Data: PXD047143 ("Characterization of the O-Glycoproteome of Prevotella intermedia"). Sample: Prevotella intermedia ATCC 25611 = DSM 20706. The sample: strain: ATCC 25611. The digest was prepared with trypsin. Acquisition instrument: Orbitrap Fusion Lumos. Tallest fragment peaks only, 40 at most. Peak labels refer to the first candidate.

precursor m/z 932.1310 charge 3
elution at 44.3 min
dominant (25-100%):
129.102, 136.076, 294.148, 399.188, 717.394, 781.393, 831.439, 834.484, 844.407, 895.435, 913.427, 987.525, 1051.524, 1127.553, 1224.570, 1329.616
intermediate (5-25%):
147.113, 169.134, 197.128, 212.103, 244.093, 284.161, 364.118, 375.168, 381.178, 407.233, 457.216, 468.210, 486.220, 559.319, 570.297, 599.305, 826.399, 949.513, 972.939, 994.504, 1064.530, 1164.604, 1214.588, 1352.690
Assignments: 147.113 [y1 +K] | 294.148 [y2 +M[Oxidation]] | 407.233 [y3 +L] | 570.297 [y4 +Y] | 781.393 [y6 +PN] | 895.435 [y7 +N] | 994.504 [y8 +V] | 1051.524 [y9 +G] | 1164.604 [y10 +L] | 1352.690 [y12 +ST] | 844.407 [b8] | 1127.553 [b11 +SPV] | 1214.588 [b12 +S] | 1329.616 [b13 +D] | 129.102 [y1-H2O] | 717.394 [y6-CH4SO] | 831.439 [y7-CH4SO] | 987.525 [y9-CH4SO] | 826.399 [b8-H2O] | 913.427 [b9-H2O] | 457.216 [b9-H2O^2+] | 169.134 [internal-PV-CO] | 197.128 [internal-PV] | 212.103 [internal-NP] | 284.161 [internal-VSP] | 375.168 [internal-PNY] | 399.188 [internal-PVSD] | 599.305 [internal-PVSDIS] | 136.076 [imm. Y]
Proposed sequence: KIEDDGSVSPVSDISTLGVNPNYLM[Oxidation]K
Estimated confidence: very strong, 99%
Modified residues: oxidation on M25 | Formula: C120H196N30O44S | Mass error: -1.1 ppm | Intensity explained: 82% | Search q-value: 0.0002 | Peptide ends: one end was not made by the enzyme | Order taken from the database: K1-V8, S9-V11, S15-T16, P21-N22